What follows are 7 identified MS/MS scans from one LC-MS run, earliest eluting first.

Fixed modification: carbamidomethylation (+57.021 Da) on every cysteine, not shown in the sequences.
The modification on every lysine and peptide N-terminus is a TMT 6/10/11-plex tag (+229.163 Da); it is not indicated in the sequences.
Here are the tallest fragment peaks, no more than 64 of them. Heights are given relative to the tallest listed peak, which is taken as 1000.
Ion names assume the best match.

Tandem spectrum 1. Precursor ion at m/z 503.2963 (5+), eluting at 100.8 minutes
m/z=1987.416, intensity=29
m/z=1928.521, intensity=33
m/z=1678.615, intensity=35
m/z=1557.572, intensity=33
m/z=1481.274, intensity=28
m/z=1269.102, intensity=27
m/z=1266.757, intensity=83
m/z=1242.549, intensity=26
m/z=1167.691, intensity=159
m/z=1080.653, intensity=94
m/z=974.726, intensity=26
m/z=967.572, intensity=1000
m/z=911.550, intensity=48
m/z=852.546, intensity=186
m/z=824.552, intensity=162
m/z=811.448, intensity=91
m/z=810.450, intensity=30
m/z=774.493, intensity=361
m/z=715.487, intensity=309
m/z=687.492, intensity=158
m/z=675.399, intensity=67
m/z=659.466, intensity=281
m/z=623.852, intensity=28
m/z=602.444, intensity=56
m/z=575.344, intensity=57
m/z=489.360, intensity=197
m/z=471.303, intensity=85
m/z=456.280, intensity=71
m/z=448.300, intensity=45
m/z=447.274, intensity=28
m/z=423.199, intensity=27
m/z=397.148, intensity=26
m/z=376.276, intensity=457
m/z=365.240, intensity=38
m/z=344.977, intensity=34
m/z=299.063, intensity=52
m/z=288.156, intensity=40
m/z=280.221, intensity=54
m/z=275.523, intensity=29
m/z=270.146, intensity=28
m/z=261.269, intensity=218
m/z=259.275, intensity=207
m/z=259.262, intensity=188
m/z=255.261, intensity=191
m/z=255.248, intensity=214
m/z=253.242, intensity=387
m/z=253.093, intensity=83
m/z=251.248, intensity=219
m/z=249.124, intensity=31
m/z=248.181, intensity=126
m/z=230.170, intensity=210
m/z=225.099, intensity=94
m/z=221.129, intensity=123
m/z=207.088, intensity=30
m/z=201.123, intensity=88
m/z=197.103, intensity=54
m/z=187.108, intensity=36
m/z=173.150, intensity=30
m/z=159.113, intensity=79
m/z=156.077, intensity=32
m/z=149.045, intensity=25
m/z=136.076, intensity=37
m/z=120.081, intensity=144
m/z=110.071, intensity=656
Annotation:
| m/z | ion |
|---|---|
| 376.276 | y1 +K |
| 489.360 | y2 +L |
| 602.444 | y3 +L |
| 659.466 | y4 +G |
| 774.493 | y5 +D |
| 911.550 | y6 +H |
| 456.280 | y6++ |
| 623.852 | y9++ +TFS |
| 715.487 | b2 +KQ |
| 852.546 | b3 +H |
| 967.572 | b4 +D |
| 1080.653 | b5 +I |
| 1167.691 | b6 +S |
| 1266.757 | b7 +V |
| 447.274 | y6-H2O++ |
| 575.344 | b6-H2O++ |
| 675.399 | b8-H2O++ |
| 687.492 | a2 |
| 824.552 | a3 |
| 159.113 | SV-CO internal |
| 187.108 | SV internal |
| 197.103 | SH-CO internal |
| 201.123 | IS internal |
| 207.088 | SH-H2O internal |
| 221.129 | TF-CO internal |
| 225.099 | SH internal |
| 249.124 | TF internal |
| 253.093 | HD internal |
| 270.146 | SVT-H2O internal |
| 288.156 | SVT internal |
| 397.148 | SHDG internal |
| 423.199 | HDGL internal |
| 110.071 | Imm-H |
| 120.081 | Imm-F |
| 230.170 | tag ion |
What it could be:
1. KQHDISVTFSHDGLLK (0.99)

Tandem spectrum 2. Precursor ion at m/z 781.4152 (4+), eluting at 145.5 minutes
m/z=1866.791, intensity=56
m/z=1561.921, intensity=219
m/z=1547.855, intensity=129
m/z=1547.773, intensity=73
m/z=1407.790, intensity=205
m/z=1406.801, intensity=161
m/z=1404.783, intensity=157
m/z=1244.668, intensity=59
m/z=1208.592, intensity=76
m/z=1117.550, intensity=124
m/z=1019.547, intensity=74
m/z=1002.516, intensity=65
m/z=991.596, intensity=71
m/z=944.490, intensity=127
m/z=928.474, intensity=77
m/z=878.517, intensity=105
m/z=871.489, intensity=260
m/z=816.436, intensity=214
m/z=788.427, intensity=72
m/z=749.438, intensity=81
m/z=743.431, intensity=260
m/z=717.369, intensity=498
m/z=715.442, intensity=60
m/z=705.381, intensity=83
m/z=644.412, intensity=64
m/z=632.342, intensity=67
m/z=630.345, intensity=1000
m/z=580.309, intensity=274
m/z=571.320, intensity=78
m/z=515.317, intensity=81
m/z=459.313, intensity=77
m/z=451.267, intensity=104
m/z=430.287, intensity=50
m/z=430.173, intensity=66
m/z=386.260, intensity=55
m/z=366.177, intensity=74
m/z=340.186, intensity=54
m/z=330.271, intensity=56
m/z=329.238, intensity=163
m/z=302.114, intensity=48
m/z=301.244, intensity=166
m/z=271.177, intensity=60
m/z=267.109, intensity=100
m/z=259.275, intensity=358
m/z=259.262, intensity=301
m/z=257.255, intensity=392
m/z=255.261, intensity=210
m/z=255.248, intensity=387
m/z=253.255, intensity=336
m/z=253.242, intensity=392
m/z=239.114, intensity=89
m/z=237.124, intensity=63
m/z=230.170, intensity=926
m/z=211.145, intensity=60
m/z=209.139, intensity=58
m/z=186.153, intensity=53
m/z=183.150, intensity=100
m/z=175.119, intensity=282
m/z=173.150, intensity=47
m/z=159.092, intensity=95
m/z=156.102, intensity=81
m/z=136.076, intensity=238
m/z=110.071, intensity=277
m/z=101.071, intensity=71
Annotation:
| m/z | ion |
|---|---|
| 175.119 | y1 +R |
| 451.267 | y3 +YL |
| 580.309 | y4 +E |
| 717.369 | y5 +H |
| 816.436 | y6 +V |
| 944.490 | y7 +Q |
| 1208.592 | y9 +TY |
| 1547.773 | y12 +PIE |
| 329.238 | b1 +V |
| 515.317 | b2 +W |
| 630.345 | b3 +D |
| 743.431 | b4 +L |
| 871.489 | b5 +Q |
| 1002.516 | b6 +M |
| 1117.550 | b7 +D |
| 788.427 | b9++ +TK |
| 271.177 | y2-NH3 |
| 301.244 | a1 |
| 183.150 | PI-CO internal |
| 211.145 | PI internal |
| 239.114 | HE-CO internal |
| 267.109 | HE internal |
| 302.114 | WD internal |
| 340.186 | PIE internal |
| 366.177 | VHE internal |
| 430.173 | HEY internal |
| 459.313 | TK internal |
| 705.381 | MDTK internal |
| 101.071 | Imm-Q |
| 110.071 | Imm-H |
| 136.076 | Imm-Y |
| 159.092 | Imm-W |
| 230.170 | tag ion |
What it could be:
1. VWDLQMDTKPIETYQVHEYLR (0.99)

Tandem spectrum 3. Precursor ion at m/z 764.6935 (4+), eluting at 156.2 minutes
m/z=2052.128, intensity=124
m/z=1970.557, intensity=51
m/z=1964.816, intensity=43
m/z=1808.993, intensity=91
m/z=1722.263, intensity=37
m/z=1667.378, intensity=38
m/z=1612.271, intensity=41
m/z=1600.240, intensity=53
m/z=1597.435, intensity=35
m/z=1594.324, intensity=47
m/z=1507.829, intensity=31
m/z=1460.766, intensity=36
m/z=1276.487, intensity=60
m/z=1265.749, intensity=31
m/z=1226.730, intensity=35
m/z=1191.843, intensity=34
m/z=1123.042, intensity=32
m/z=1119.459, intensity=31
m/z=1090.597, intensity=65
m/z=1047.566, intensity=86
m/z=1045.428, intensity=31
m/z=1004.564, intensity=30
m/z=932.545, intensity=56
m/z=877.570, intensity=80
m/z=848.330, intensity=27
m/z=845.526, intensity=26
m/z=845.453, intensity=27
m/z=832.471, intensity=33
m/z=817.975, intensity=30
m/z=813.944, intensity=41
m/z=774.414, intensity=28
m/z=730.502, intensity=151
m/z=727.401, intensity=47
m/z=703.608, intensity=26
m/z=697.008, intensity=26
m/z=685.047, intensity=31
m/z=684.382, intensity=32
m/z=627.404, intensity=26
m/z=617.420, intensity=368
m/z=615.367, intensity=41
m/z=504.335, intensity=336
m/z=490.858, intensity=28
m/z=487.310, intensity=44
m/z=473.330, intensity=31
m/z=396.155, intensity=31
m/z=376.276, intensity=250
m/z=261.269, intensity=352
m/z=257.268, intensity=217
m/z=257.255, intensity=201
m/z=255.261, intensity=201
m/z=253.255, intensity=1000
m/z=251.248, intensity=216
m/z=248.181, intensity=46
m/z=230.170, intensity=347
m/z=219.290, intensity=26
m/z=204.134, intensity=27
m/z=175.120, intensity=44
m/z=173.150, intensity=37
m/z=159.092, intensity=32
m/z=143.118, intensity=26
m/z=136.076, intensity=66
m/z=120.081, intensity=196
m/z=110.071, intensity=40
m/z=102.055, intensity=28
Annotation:
| m/z | ion |
|---|---|
| 376.276 | y1 +K |
| 504.335 | y2 +Q |
| 617.420 | y3 +L |
| 730.502 | y4 +L |
| 877.570 | y5 +F |
| 932.545 | b4 |
| 1047.566 | b5 +D |
| 1808.993 | b9 |
| 684.382 | b11+++ +IE |
| 487.310 | y2-NH3 |
| 615.367 | QKE internal |
| 102.055 | Imm-E |
| 120.081 | Imm-F |
| 230.170 | tag ion |
What it could be:
1. KTEDDQKEFIEQFLLQK (0.99)

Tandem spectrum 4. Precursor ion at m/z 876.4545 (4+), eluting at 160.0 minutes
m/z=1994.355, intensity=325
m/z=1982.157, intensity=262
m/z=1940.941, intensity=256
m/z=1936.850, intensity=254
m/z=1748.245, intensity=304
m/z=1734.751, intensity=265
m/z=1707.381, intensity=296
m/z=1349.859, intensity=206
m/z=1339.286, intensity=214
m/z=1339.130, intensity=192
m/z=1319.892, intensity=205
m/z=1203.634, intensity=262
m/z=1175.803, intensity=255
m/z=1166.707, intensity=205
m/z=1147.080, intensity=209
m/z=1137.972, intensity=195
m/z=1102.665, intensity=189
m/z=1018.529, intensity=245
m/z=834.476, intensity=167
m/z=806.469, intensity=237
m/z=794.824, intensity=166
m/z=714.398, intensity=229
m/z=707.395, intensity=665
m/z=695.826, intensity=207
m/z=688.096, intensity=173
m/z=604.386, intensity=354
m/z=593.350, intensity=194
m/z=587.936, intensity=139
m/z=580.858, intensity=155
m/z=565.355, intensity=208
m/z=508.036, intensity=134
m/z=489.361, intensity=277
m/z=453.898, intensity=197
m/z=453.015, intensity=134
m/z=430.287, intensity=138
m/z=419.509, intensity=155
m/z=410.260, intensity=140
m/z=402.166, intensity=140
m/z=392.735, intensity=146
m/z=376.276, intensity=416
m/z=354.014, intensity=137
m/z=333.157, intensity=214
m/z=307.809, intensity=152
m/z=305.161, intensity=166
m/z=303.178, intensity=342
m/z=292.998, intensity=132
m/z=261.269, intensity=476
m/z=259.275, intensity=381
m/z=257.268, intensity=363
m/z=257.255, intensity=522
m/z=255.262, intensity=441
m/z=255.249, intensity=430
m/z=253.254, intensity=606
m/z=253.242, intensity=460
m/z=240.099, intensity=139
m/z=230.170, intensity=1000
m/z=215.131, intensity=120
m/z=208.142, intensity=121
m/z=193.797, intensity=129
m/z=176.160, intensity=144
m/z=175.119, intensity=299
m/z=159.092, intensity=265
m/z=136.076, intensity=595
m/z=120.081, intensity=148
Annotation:
| m/z | ion |
|---|---|
| 376.276 | y1 +K |
| 489.361 | y2 +L |
| 604.386 | y3 +D |
| 834.476 | y5 +TE |
| 430.287 | b2 +SL |
| 593.350 | b3 +Y |
| 707.395 | b4 +N |
| 806.469 | b5 +V |
| 565.355 | a3 |
| 136.076 | Imm-Y |
| 159.092 | Imm-W |
| 230.170 | tag ion |
What it could be:
1. SLYNVNTLTGRPWWTAEETGYTEDLK (0.90)

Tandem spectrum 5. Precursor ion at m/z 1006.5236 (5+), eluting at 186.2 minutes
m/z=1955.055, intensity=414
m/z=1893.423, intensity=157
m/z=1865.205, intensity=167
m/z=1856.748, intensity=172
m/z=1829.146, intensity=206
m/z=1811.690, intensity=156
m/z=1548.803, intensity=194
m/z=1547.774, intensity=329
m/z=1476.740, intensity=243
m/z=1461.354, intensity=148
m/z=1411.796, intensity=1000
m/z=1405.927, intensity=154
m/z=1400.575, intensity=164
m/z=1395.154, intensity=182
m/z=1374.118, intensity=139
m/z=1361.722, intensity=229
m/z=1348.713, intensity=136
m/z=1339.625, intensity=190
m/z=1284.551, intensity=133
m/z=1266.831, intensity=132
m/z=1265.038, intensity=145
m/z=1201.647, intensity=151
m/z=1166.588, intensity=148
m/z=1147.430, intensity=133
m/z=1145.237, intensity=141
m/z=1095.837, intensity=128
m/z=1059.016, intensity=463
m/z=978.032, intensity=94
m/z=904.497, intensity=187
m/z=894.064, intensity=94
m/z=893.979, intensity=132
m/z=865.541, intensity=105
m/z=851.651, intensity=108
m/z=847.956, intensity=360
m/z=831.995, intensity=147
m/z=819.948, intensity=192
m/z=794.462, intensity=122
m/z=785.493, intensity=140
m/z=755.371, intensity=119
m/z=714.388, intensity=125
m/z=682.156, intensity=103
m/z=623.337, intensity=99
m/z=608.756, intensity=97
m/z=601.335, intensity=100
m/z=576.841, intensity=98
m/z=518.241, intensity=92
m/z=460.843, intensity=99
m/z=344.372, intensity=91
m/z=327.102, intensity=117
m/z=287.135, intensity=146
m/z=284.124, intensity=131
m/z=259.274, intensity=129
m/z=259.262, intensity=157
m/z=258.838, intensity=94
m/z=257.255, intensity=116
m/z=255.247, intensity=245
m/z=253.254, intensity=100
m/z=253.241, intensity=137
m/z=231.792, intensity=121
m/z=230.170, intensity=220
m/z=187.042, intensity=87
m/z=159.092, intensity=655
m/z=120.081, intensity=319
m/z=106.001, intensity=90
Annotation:
| m/z | ion |
|---|---|
| 1361.722 | y9 |
| 1476.740 | y10 +D |
| 1547.774 | y11 +A |
| 1059.016 | y16++ |
| 1201.647 | b8 |
| 601.335 | b8++ |
| 1411.796 | b10 +PL |
| 847.956 | b13++ +PEG |
| 904.497 | b14++ +L |
| 1955.055 | b15 +F |
| 978.032 | b15++ |
| 1548.803 | b25++ |
| 284.124 | PEG internal |
| 287.135 | TGQ internal |
| 120.081 | Imm-F |
| 159.092 | Imm-W |
| 230.170 | tag ion |
What it could be:
1. GNAGKGEEPLPEGLFWLLCTGQVPSQEQADAISEEWNKR (0.90)

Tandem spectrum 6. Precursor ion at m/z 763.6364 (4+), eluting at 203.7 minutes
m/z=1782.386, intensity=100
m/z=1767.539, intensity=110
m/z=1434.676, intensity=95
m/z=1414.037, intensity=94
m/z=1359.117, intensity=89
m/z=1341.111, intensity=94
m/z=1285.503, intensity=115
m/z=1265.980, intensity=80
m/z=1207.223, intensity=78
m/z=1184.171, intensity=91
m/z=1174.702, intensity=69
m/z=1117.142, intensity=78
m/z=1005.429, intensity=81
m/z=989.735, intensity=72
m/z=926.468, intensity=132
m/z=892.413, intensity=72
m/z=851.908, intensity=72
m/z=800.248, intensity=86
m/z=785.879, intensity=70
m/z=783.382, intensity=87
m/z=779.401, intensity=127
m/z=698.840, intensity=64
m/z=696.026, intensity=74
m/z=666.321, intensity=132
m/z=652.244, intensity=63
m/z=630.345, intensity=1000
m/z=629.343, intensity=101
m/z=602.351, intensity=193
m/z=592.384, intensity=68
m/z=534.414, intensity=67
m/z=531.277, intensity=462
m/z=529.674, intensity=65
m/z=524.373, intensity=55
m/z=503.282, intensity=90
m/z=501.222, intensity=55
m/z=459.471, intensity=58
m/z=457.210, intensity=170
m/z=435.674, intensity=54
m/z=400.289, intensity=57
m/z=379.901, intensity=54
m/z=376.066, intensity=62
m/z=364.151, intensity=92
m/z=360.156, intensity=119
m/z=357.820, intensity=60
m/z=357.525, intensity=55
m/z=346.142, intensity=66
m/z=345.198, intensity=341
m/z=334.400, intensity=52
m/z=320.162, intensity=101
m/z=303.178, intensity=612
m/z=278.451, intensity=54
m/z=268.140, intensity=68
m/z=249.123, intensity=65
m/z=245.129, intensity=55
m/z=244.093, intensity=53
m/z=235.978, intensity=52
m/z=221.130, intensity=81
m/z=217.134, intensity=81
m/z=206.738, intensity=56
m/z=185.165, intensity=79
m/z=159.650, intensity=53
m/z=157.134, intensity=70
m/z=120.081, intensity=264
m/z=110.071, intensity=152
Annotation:
| m/z | ion |
|---|---|
| 303.178 | y2 +QR |
| 666.321 | y5 +TFD |
| 779.401 | y6 +I |
| 926.468 | y7 +F |
| 1434.676 | y12 |
| 345.198 | b1 +D |
| 531.277 | b2 +W |
| 630.345 | b3 +V |
| 503.282 | a2 |
| 602.351 | a3 |
| 217.134 | PF-CO internal |
| 221.130 | TF-CO internal |
| 244.093 | DQ internal |
| 245.129 | PF internal |
| 249.123 | TF internal |
| 320.162 | TFA internal |
| 346.142 | FDT-H2O internal |
| 360.156 | PFD internal |
| 364.151 | FDT internal |
| 457.210 | PPFD internal |
| 110.071 | Imm-H |
| 120.081 | Imm-F |
What it could be:
1. DWVPPFDTFALVAGDQHFITFDQR (0.90)

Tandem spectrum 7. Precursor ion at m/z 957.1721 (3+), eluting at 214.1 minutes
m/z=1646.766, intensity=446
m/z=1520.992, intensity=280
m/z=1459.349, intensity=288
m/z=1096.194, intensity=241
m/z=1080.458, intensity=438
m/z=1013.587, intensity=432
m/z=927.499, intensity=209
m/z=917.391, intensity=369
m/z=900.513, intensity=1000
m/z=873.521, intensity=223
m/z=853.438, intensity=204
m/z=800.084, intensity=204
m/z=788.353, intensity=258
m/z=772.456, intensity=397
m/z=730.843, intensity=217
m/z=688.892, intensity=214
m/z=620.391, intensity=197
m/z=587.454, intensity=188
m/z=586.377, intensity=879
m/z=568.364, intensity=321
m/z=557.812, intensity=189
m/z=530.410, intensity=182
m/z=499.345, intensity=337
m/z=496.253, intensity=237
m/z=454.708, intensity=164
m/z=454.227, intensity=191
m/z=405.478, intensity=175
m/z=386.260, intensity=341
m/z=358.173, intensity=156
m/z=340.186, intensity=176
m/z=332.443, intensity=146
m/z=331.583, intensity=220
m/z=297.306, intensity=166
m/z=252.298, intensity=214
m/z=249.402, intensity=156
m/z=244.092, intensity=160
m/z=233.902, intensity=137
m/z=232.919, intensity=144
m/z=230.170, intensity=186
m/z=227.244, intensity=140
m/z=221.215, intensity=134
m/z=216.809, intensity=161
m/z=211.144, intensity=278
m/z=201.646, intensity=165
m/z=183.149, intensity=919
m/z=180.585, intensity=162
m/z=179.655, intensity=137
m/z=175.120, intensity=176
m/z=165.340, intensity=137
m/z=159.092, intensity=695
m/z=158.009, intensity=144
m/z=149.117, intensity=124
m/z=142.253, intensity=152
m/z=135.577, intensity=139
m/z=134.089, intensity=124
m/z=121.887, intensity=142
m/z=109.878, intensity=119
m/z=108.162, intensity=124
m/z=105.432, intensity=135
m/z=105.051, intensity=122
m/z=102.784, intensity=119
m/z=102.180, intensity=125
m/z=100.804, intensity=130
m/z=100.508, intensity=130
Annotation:
| m/z | ion |
|---|---|
| 175.120 | y1 +R |
| 496.253 | y4 +YAS |
| 788.353 | y6 +YE |
| 917.391 | y7 +E |
| 1080.458 | y8 +Y |
| 1646.766 | y13 |
| 386.260 | b2 +GV |
| 499.345 | b3 +I |
| 586.377 | b4 +S |
| 772.456 | b5 +W |
| 900.513 | b6 +Q |
| 1013.587 | b7 +L |
| 568.364 | b4-H2O |
| 183.149 | LP-CO internal |
| 211.144 | LP internal |
| 244.092 | EN internal |
| 340.186 | PLE internal |
| 454.227 | PLEN internal |
| 159.092 | Imm-W |
| 230.170 | tag ion |
What it could be:
1. GVISWQLPLPLENIYEYEYASR (0.99)

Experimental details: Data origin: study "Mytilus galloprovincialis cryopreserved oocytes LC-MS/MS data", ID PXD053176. The sample was obtained from Mytilus galloprovincialis. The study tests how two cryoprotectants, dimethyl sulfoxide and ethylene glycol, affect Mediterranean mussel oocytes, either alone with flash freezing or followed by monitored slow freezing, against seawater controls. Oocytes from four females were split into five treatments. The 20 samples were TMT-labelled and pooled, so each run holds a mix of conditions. Recorded for this sample: material: oocytes; multiplexed conditions: seawater control, DMSO 1.5 M, ethylene glycol 1.5 M, each cryoprotectant with flash freezing or monitored slow freezing; fraction: 6. The proteins underwent trypsin digestion. The experiment used LTQ Orbitrap Elite as its mass spectrometer.